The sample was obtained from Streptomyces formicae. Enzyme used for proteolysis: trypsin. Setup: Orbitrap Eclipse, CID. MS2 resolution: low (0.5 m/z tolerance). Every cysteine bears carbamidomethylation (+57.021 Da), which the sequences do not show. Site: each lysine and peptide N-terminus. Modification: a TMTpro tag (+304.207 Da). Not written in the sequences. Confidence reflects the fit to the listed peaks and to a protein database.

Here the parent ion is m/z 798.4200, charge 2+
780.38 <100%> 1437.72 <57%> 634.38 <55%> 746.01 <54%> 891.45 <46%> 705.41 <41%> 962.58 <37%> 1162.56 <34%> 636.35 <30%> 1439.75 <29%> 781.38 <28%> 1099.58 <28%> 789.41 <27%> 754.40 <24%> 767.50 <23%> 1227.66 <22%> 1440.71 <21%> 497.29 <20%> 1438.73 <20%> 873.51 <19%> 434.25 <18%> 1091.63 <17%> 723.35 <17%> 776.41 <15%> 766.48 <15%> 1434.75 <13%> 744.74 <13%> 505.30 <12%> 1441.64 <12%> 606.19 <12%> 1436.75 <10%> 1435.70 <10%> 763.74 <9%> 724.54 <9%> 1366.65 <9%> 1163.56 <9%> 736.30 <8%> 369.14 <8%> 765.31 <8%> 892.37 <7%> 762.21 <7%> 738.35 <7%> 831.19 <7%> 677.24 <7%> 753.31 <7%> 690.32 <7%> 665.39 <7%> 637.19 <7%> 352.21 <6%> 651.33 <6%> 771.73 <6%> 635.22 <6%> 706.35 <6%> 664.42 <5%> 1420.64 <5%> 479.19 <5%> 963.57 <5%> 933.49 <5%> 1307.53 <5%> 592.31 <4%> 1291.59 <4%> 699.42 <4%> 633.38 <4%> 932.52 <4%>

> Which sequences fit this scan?
* EAEAPAPEQPPR, probability 99%

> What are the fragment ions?
369.14	y3 +PPR
497.29	y4 +Q
723.35	y6 +PE
891.45	y8 +PA
962.58	y9 +A
1091.63	y10 +E
1162.56	y11 +A
434.25	b1 +E
505.30	b2 +A
634.38	b3 +E
705.41	b4 +A
873.51	b6 +PA
1099.58	b8 +PE
1227.66	b9 +Q
352.21	y3-NH3
776.41	y7-H2O
789.41	parent-H2O++
635.22	b3 isotope
724.54	y6 isotope
892.37	y8 isotope
963.57	y9 isotope
1163.56	y11 isotope

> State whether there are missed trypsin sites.
There are none.